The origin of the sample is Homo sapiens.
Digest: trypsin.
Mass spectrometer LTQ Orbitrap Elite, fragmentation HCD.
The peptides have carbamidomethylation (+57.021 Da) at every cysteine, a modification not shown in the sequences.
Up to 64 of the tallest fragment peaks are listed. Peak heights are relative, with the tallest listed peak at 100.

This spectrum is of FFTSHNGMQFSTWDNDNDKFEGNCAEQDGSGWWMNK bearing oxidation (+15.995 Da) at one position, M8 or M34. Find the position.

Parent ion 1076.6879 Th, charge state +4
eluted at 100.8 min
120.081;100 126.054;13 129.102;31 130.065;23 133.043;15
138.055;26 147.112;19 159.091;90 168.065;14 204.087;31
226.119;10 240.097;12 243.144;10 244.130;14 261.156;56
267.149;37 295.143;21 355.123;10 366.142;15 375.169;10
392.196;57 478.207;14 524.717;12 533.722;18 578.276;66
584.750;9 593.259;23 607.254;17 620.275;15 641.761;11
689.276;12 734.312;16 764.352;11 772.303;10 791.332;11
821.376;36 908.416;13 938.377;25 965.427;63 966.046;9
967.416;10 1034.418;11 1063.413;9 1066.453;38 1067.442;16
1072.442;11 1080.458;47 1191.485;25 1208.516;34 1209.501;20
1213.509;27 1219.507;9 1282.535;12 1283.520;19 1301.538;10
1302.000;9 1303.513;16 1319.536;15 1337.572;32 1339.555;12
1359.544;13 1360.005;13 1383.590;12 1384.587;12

Fits M8, not M34: y3 at 392.196, y4 at 578.276 and y8 at 965.427. The residue carrying it is M8: FFTSHNGM(+15.99)QFSTWDNDNDKFEGNCAEQDGSGWWMNK.

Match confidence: 0.99
Assigned peaks: y1 147.112, y2 261.156, y3 392.196, y4 578.276, y5 764.352, y6 821.376, y7 908.416, y8 965.427, y9 1080.458, y10 1208.516, y11 1337.572, y18^2+ 1072.442, y22^2+ 1301.538, y33^3+ 1303.513, b2 295.143, b5 620.275, b6 734.312, b7 791.332, b8 938.377, b9 1066.453, b9^2+ 533.722, b10 1213.509, b10^2+ 607.254, b24^3+ 966.046, y1-H2O 129.102, y2-H2O 243.144, y2-NH3 244.130, y3-NH3 375.169, y9-NH3 1063.413, y10-NH3 1191.485, y11-H2O 1319.536, b9-H2O^2+ 524.717, b11-H2O 1282.535, b11-NH3 1283.520, b11-H2O^2+ 641.761, b12-H2O 1383.590, b12-NH3 1384.587, b20-H2O^2+ 1209.501, b23-H2O^2+ 1359.544, a2 267.149, F immonium 120.081, C(cam) immonium 133.043, W immonium 159.091